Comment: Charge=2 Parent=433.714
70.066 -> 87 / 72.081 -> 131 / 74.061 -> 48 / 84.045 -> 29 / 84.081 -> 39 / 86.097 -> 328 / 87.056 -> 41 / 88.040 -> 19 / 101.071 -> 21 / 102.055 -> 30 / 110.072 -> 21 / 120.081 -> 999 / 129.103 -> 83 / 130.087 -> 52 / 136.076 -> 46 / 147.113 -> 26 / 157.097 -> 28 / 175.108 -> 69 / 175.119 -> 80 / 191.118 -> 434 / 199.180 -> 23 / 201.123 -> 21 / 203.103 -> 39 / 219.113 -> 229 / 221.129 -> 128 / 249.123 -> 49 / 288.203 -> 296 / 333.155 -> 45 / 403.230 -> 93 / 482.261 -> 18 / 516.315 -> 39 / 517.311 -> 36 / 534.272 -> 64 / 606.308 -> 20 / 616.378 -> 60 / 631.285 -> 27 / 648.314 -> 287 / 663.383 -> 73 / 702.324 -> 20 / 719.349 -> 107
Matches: {"FANMDIR": "99%"}
PTMs: none
Theoretical neutral mass: 865.4116 Da
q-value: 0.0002
Source protein: Small subunit ribosomal protein S16 (CNAG_03780, J9VFY8)
Protein positions: 57-63
Taxon: Cryptococcus neoformans
Measured neutral mass: 865.413 Da
Residues whose order the peaks leave open: none
Interpreted peaks:
ion	m/z
L/I immonium	86.097
N immonium	87.056
D immonium	88.040
F immonium	120.081
y1	175.119
a2	191.118
b2	219.113
y2	288.203
b3	333.155
y3	403.230
y4	534.272
y5-NH3	631.285
y5	648.314
y6-NH3	702.324
y6	719.349

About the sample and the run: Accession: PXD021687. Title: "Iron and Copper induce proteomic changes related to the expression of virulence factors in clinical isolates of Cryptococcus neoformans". This sample is of Cryptococcus neoformans VNI origin. Sample conditions: strain: clinical isolate 2807 (VNI); material: cytoplasmic protein extract of yeast cells; medium: minimal medium. Protease for the digest: trypsin. Instrument: Q Exactive HF.